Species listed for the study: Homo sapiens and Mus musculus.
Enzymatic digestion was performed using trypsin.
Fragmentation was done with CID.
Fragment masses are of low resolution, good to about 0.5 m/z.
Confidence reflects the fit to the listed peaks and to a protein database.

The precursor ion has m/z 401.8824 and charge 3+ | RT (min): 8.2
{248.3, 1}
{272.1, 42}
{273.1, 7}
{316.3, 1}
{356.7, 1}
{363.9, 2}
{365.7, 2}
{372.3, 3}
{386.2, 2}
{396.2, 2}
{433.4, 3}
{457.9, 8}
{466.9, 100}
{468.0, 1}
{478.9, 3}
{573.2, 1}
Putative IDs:
* [TMT6plex]-HYTVSDPR, probability 90%
Mods: a TMT 6/10/11-plex tag on the N-terminus
Elemental formula: C50[13C]4H83N14[15N]O16
Calculated mass: 1202.6247 Da
Precursor error: +0.6 ppm
Intensity explained: 84%
Bond coverage: 1 of 7
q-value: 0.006
Neutral mass: 1202.625 Da
Residues the ladder does not order: H1-D6, P7-R8
Marked peaks: y2 at 272.1, b6-18(2+) at 457.9, b6(2+) at 466.9